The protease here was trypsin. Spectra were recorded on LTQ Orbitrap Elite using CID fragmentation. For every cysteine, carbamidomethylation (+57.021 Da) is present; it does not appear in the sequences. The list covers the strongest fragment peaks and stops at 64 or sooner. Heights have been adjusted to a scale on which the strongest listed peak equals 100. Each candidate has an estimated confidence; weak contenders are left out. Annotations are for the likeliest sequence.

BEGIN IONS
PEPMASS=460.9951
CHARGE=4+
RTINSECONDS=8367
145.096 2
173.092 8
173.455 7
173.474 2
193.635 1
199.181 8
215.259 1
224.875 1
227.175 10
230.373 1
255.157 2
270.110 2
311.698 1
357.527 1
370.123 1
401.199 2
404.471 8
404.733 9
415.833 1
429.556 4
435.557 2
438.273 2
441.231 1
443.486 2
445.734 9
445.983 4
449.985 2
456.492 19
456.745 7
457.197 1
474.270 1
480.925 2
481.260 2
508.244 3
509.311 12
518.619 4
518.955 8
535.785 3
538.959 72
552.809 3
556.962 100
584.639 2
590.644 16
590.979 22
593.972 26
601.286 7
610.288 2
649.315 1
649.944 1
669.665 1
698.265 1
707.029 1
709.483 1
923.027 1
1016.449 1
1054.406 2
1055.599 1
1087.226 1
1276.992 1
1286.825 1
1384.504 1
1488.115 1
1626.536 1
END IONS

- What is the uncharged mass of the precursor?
  That works out to 1839.951 Da: (m/z − 1.00728) × 4.

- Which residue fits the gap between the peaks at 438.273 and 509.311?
  The match is alanine (A): gap 71.038, residue mass 71.037.

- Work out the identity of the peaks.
  145.096 a2, 173.092 b2, 255.157 y4++, 270.110 b3-H2O, 311.698 y5++, 357.527 y8+++, 401.199 b4, 404.733 y6++, 438.273 y3, 456.492 precursor-H2O++++, 456.745 precursor-H2O++++ 13C, 480.925 y11+++, 481.260 y11+++ 13C, 508.244 b9-H2O++, 509.311 y4, 518.619 y12+++, 518.955 y12+++ 13C, 535.785 y8++, 556.962 y13+++, 590.644 y14+++, 590.979 y14+++ 13C, 601.286 b10-H2O++, 610.288 b10++

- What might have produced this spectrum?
  ATDIDRVFDWIAYKK (confident, 99%)